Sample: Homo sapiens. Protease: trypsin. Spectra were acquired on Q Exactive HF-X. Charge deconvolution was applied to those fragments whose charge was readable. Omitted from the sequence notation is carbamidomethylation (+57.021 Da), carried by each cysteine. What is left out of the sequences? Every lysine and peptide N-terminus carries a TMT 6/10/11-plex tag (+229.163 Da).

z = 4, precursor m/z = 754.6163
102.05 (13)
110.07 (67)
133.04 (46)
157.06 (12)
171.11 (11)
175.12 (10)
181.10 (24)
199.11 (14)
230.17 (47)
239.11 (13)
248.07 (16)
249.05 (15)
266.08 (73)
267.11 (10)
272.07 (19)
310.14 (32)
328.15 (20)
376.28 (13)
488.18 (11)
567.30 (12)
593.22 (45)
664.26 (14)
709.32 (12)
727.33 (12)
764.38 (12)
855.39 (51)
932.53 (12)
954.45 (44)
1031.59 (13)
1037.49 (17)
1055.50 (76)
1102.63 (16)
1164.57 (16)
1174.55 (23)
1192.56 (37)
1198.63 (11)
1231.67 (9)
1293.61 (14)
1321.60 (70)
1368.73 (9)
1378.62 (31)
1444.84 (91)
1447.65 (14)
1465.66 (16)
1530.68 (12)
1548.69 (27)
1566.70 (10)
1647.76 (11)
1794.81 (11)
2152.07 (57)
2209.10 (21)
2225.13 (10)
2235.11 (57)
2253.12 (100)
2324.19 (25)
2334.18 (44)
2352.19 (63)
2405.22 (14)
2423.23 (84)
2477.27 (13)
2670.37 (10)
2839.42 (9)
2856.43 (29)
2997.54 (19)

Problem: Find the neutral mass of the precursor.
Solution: 3014.436 Da, where the mass equals 4 times (m/z − 1.00728).

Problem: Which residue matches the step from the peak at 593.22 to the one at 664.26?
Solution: Subtraction gives 71.04, which matches the residue mass of alanine (A) (71.04).

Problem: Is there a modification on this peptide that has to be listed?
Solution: Modifications to report: none.

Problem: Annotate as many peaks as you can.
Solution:
ion	m/z
y(2)	266.08
y(5)	593.22
y(6)	664.26
b(3)	567.30
b(4)	727.33
b(5)	855.39
b(6)	954.45
b(7)	1055.50
b(8)	1192.56
b(9)	1321.60
b(10)	1378.62
b(11)	1465.66
b(12)	1566.70
b(14)	1794.81
b(15)	2152.07
b(16)	2253.12
b(17)	2352.19
b(18)	2423.23
y(2)-H2O	248.07
b(4)-H2O	709.32
b(7)-H2O	1037.49
b(8)-H2O	1174.55
b(11)-H2O	1447.65
b(12)-H2O	1548.69
b(13)-H2O	1647.76
b(16)-H2O	2235.11
b(17)-H2O	2334.18
b(18)-H2O	2405.22
a(8)	1164.57
a(9)	1293.61
a(16)	2225.13
a(17)	2324.19
int. VA	171.11
int. PT-H2O	181.10
int. PT	199.11
int. TH	239.11
int. HE	267.11
int. PTE-H2O	310.14
int. PTE	328.15
int. PTEC	488.18
imm(E)	102.05
imm(H)	110.07
imm(C(cam))	133.04
cleaved tag	230.17

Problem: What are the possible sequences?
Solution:
  SYSCQVTHEGSTVEKTVAPTECS: 99%